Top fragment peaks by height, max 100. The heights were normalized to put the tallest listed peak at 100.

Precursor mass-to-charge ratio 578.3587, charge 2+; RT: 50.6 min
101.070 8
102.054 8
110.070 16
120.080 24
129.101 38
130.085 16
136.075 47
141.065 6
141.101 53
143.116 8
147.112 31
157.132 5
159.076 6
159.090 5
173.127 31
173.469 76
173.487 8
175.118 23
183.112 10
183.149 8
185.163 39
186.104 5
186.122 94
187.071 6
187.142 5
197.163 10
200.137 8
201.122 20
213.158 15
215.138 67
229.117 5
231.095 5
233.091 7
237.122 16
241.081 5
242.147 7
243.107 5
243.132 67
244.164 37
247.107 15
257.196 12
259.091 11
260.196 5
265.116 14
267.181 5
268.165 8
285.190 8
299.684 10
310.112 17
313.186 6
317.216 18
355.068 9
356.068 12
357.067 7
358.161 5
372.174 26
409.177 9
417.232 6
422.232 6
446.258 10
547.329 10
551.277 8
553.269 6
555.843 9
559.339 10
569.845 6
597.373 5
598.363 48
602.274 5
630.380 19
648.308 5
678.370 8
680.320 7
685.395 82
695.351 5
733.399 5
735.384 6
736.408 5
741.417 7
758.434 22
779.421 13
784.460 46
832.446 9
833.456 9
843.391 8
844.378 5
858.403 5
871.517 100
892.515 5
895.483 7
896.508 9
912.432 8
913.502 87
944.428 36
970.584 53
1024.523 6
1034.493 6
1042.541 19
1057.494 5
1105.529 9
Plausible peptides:
  (+57.02)-KVLQALEGLK, 80%
  K(+57.02)VLQALEGLK, 10%
Matched peaks, assuming the first:
immonium Q	101.070
immonium E	102.054
y1-H2O+	129.101
y1-NH3+	130.085
y1+	147.112
b1+	186.122
a2+	257.196
y2+	260.196
b2-H2O+	267.181
b2-NH3+	268.165
b2+	285.190
int LQA	313.186
y3+	317.216
y4+	446.258
y5+	559.339
parent-NH3++	569.845
b5+	597.373
y6+	630.380
y7+	758.434
y8+	871.517
b8+	896.508
y9+	970.584

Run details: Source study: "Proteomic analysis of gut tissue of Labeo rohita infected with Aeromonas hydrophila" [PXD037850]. The sample was taken from Labeo rohita. The sample: material: intestine tissue; treatment: vehicle (PBS injection); time: 48 hours post infection. The proteins had been digested by trypsin. Measured on Orbitrap Fusion (HCD).